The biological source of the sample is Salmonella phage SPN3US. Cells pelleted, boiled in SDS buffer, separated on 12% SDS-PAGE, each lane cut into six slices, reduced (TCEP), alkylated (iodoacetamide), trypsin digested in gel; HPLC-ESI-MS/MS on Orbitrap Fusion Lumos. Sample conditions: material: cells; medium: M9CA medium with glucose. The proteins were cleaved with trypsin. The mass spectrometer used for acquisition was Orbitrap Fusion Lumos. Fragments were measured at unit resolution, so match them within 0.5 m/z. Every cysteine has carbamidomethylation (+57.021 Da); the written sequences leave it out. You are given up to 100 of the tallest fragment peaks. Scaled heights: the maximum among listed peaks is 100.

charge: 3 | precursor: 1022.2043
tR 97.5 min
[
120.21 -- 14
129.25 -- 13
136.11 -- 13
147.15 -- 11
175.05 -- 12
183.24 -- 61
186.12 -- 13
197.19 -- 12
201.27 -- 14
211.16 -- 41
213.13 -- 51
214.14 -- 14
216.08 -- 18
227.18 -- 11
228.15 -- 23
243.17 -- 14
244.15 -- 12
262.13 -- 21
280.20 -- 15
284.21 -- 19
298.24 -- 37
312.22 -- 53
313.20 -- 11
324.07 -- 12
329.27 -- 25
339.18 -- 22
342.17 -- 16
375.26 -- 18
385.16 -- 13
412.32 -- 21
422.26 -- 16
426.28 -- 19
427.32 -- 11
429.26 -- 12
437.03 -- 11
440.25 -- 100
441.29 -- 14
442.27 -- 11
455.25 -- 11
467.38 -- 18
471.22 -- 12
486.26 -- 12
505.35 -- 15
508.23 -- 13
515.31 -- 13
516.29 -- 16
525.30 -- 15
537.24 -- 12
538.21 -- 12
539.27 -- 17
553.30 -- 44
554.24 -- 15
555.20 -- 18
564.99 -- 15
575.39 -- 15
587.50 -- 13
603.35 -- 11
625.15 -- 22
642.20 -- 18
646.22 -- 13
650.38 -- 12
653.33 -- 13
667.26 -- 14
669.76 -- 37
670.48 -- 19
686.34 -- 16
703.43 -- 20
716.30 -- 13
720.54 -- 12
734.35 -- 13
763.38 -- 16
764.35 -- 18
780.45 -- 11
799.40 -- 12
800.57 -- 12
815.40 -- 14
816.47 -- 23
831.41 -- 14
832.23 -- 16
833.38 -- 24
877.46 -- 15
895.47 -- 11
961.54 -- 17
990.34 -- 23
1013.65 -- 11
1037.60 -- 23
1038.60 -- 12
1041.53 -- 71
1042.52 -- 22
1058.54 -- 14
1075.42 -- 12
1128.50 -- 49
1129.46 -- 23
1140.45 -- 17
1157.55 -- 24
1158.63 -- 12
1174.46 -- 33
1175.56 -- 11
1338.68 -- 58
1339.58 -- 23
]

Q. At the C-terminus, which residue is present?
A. Lysine (K).

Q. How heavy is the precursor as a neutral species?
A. Taking the proton mass 1.00728 off the m/z and then multiplying by 3 gives 3063.591 Da.

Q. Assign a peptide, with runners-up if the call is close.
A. TNFGLSNVQNVPDVQLPISPLQQAELDK
Confidence: 99%
Runners-up: n/a

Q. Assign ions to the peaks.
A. y1 (147.15); b2 (216.08); y2 (262.13); y3 (375.26); y4-H2O (486.26); y5 (575.39); y12++ (669.76); y6-NH3 (686.34); y6 (703.43); b7-H2O (716.30); b7 (734.35); b8-H2O (815.40); y7 (831.41); b8 (833.38); y9 (1041.53); y9 iso1 (1042.52); b10 (1075.42); y10 (1128.50); y10 iso1 (1129.46); b11 (1174.46); b11 iso1 (1175.56); y12 (1338.68); y12 iso1 (1339.58)

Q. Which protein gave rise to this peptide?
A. Uncharacterized protein (SPN3US_0170, G5DER3), residues 663 to 690.

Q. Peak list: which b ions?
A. b2, b7, b8, b10 and b11.